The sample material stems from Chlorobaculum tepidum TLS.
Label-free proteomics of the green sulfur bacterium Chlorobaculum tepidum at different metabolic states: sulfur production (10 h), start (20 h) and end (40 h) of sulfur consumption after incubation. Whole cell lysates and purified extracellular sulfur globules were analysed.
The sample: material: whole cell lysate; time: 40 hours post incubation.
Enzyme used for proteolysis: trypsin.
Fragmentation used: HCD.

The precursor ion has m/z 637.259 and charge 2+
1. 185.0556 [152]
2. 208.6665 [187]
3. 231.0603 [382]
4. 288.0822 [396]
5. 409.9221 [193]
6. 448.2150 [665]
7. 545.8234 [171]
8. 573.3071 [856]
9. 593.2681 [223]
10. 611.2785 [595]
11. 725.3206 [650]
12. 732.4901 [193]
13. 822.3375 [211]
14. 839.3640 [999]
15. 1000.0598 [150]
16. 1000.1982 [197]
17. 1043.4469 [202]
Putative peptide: DDGFNNYSGER
P(correct): 99%
Modifications: none | Calculated mass: 1272.5007 Da | Explained intensity: 67% | Precursor neutral mass: 1272.503 Da | Residues whose order the peaks leave open: S8-R11
Matched peaks:
  231.0603 b2
  288.0822 b3
  448.2150 y4
  593.2681 y5-H2O
  611.2785 y5
  725.3206 y6
  822.3375 y7-NH3
  839.3640 y7
  1043.4469 y9